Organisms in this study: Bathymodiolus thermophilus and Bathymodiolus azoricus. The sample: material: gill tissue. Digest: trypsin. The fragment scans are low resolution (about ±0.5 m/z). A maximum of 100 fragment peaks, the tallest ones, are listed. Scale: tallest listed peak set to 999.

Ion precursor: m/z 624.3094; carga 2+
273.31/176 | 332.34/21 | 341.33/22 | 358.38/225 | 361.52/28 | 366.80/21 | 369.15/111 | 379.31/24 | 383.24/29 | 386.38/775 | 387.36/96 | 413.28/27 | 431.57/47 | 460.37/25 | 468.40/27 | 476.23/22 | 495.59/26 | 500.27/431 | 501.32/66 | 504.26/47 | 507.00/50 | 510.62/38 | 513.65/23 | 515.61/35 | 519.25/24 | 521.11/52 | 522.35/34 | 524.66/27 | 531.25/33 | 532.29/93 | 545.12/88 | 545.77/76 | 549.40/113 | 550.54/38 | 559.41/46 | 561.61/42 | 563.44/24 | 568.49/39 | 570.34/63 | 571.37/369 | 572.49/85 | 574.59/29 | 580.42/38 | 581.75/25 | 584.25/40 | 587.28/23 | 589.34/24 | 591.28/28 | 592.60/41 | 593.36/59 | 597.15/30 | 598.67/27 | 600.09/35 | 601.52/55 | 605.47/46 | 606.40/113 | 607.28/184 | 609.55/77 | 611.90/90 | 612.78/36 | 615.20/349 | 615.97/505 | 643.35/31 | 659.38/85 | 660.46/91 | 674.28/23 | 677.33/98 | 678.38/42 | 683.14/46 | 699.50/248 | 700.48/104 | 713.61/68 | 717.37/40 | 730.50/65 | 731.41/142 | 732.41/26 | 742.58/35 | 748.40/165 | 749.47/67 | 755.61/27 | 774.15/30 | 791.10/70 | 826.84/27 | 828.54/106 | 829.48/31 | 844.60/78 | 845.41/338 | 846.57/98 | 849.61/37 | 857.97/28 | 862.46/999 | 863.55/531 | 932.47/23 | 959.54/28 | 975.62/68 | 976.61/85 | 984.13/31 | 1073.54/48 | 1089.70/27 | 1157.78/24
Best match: TGNIYQANPNR (0.99)
Modifications: none
Chemical formula: C52H82N18O18
Theoretical neutral mass: 1246.6054 Da
Explained intensity: 63%
Bond coverage: 8 of 10
Order not shown by the fragments: T1-G2, N8-P9
Interpreted peaks:
  273.31 b3
  358.38 a4
  369.15 b4-NH3
  386.38 y3 or b4
  500.27 y4
  501.32 y4 M+1
  531.25 b5-H2O
  532.29 b5-NH3
  549.40 b5
  550.54 b5 M+1
  571.37 y5
  572.49 y5 M+1
  615.20 precursor-H2O^2
  659.38 b6-H2O
  660.46 b6-NH3
  677.33 b6
  678.38 b6 M+1
  699.50 y6
  700.48 y6 M+1
  730.50 b7-H2O
  731.41 b7-NH3
  732.41 b7-NH3 M+1
  748.40 b7
  749.47 b7 M+1
  845.41 b8-NH3 or y7-NH3
  862.46 y7
  863.55 y7 M+1
  959.54 b9
  975.62 y8
  1073.54 b10
  1089.70 y9